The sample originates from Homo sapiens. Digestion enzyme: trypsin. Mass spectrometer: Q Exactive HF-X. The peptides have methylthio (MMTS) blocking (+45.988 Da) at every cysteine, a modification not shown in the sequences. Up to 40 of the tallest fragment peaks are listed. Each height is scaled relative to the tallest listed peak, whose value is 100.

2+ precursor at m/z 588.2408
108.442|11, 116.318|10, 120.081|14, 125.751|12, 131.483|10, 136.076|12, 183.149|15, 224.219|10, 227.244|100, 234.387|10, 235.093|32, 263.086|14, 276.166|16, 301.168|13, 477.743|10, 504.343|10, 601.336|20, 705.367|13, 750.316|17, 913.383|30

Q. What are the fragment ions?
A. 136.076 -> imm(Y), 235.093 -> a2, 263.086 -> b2, 276.166 -> y2, 301.168 -> y5^2, 601.336 -> y5, 750.316 -> y6, 913.383 -> y7

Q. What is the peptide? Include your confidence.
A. CIYCPIDTR
Posterior probability: 98%

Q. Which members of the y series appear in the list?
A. y2, y5, y6 and y7.

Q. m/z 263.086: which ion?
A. The annotation at m/z 263.086 is b2, which stands for the first 2 residues (CI), charge 1+.

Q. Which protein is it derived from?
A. Integrator complex subunit 9 (INTS9, Q9NV88), residues 443 to 451.

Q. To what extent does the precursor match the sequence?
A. Theory gives m/z 588.2394; the error is then +2.3 ppm.